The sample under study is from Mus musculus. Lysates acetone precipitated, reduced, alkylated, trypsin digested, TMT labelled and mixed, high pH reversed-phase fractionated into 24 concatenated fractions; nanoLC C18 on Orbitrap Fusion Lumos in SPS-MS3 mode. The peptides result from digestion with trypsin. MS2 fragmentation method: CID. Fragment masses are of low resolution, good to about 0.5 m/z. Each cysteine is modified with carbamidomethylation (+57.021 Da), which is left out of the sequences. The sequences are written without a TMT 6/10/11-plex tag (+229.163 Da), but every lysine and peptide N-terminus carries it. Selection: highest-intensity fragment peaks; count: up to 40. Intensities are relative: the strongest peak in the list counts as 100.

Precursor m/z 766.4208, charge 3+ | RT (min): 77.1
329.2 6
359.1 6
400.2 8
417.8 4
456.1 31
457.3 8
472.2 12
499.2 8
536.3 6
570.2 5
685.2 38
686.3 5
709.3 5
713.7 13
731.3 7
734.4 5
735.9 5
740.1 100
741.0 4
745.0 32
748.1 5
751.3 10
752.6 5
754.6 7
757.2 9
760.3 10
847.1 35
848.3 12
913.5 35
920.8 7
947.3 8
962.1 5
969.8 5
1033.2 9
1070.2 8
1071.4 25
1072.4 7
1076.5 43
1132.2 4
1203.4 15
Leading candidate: EIPPSVCTLPCKPGQR
Est. probability: 0.90
Formula: C94[13C]8H171N25[15N]2O28S2 | Monoisotopic mass: 2296.2437 Da | Backbone bonds with an ion: 4 of 15 | Protein match: Metabotropic glutamate receptor 7 (Grm7, Q68ED2) | Position in protein: 517-532 | Measured neutral mass: 2296.241 Da
Identified fragments:
- 359.1: b1
- 472.2: b2
- 536.3: y7^2
- 760.3: precursor-H2O^3
- 913.5: y14^2
- 920.8: b12^2
- 1071.4: y7
- 1072.4: y7 isotope